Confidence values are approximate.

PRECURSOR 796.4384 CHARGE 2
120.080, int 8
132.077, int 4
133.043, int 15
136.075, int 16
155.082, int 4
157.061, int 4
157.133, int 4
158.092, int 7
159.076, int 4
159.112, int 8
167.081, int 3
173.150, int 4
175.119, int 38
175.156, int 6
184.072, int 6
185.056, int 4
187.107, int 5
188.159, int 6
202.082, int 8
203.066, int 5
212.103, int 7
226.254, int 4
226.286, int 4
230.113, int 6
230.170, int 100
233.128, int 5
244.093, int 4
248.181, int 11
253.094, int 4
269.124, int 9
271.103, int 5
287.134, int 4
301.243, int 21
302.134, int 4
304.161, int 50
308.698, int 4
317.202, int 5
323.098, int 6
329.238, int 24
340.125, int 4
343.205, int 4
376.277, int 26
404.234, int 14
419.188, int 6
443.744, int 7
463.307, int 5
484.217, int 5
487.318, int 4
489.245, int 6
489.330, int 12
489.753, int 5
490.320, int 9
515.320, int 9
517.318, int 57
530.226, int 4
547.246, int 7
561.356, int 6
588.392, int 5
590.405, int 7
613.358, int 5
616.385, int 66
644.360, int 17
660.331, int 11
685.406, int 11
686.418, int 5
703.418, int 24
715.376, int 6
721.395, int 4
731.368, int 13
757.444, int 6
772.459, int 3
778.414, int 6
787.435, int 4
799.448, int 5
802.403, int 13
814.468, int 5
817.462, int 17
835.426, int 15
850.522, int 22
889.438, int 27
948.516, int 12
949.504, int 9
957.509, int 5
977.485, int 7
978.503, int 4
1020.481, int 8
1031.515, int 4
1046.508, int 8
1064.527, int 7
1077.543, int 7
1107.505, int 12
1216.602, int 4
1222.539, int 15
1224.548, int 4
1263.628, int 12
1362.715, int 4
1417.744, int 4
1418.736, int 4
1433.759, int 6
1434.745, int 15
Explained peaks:
ion	m/z
Imm-C(cam)	133.043
whole tag	230.170
a1+	301.243
b1+	329.238
y1+	376.277
a2+	487.318
y2+	490.320
b2+	515.320
y3+	561.356
b3+	644.360
y4+	721.395
b4+	757.444
y5+	778.414
prec-H2O++	787.435
b5+	814.468
y6+	835.426
y7+	948.516
b7+	1031.515
y8+	1077.543
b9+	1216.602
y9+	1263.628
Call: (+229.16)-VWELGGC(+57.02)ANK(+229.16)
Posterior probability: 99%
Modified residues: a TMT 6/10/11-plex tag on the N-terminus, carbamidomethylation on C7 and a TMT 6/10/11-plex tag on K10
Mass error: +1.8 ppm
Matched intensity: 29%
Backbone bonds with an ion: 9 of 9
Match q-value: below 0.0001
Source protein: Signal recognition particle receptor subunit alpha (SRPRA, P08240)
Residues: 247-256
Taxon: Homo sapiens
Residues whose order the peaks leave open: none

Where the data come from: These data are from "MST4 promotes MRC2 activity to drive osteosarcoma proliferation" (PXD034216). The biological source of the sample is Homo sapiens. Recorded for this sample: strain: SaOS-2; material: osteosarcoma cells; tmt mix: MST4 overexpression and empty vector control, three replicates each. The protein sample was treated with trypsin for digestion. Acquisition details: instrument Orbitrap Fusion, fragmentation HCD.